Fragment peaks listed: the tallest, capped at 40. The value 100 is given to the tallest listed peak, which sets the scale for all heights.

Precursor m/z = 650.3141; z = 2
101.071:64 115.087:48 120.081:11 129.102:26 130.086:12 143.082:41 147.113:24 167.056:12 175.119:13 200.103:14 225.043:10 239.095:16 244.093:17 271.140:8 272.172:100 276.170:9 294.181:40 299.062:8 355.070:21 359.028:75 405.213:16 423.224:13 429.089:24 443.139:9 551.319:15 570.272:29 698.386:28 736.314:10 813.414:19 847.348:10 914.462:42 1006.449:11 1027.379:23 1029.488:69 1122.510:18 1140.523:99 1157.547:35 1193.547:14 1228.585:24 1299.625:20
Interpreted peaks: y1 +K 147.113, y2 +F 294.181, y3 +E 423.224, y4 +K 551.319, y5 +F 698.386, y6 +D 813.414, y7 +T 914.462, y8 +D 1029.488, y9 +Q 1157.547, y10 +A 1228.585, b2 +AA 143.082, b3 +Q 271.140, b9 1006.449, y1-H2O 129.102, y1-NH3 130.086, y2-H2O 276.170, y3-H2O 405.213, y9-NH3 1140.523, y9-H2O(2+) 570.272, a2 115.087, parent 1299.625, AQ internal 200.103, QD internal 244.093, Imm-Q 101.071, Imm-F 120.081
Candidate peptides:
- AAQDTDFKEFK, 99%
PTMs: none
Formula: C58H86N14O20
Theoretical neutral mass: 1298.6143 Da
Error: -0.5 ppm
Intensity explained: 67%
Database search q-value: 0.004
Source protein: Putative Surface associated S-layer protein (NCAV_0187, A0A2K5AP30)
Neutral mass: 1298.614 Da
Peptide ends: one end was not made by the enzyme

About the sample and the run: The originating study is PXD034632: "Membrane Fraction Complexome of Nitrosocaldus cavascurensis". The sample was prepared from Candidatus Nitrosocaldus cavascurensis. Sample conditions: material: cell membrane fraction; medium: freshwater medium with 1 mM ammonium chloride and 1 mM pyruvate; setting: bioreactor batch culture at 68 °C, pH 7.0; extract: n-dodecyl-beta-D-maltoside solubilized membrane proteins, blue-native PAGE gel bands. enzyme=trypsin. The instrument was Q Exactive HF. Multiply charged fragments may be listed at their singly charged m/z, since the data were charge-deconvoluted.